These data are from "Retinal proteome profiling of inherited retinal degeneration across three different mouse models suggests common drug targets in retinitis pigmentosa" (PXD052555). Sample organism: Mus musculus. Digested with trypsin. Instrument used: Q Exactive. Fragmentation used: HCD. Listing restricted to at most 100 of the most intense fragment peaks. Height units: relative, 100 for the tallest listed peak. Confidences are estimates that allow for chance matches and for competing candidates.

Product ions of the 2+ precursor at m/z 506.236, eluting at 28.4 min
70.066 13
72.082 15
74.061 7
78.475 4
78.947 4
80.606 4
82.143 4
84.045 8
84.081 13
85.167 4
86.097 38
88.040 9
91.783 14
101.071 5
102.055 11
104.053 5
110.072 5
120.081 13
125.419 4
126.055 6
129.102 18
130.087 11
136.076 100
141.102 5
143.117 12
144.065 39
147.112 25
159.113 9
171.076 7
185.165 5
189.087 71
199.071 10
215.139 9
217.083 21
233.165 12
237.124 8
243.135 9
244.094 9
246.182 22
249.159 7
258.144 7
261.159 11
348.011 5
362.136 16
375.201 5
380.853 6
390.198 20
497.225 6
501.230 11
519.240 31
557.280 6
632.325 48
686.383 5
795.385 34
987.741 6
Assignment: DTYLENEK (confidence 99%)
Mods: none
Chemical formula: C43H66N10O18
Intensity explained: 67%
Cleavages seen: 5 of 7
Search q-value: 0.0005
Protein match: Dolichyl-diphosphooligosaccharide--protein glycosyltransferase subunit 1 (Rpn1, Q91YQ5)
Protein positions: 581-588
Species: Mus musculus
Measured neutral mass: 1010.457 Da
Peak annotations: {"74.061": "imm(T)", "84.045": "imm(E-18)", "84.081": "imm(K-17)", "86.097": "imm(L/I)", "88.040": "a_1", "102.055": "imm(E)", "129.102": "y_1-18", "130.087": "y_1-17", "136.076": "imm(Y)", "147.112": "y_1", "189.087": "a_2", "199.071": "b_2-18", "215.139": "internal LE-28", "217.083": "b_2", "243.135": "internal LE", "244.094": "internal EN", "258.144": "y_2-18", "362.136": "b_3-18", "390.198": "y_3", "497.225": "parent-18^2", "501.230": "y_4-18", "519.240": "y_4", "632.325": "y_5", "795.385": "y_6"}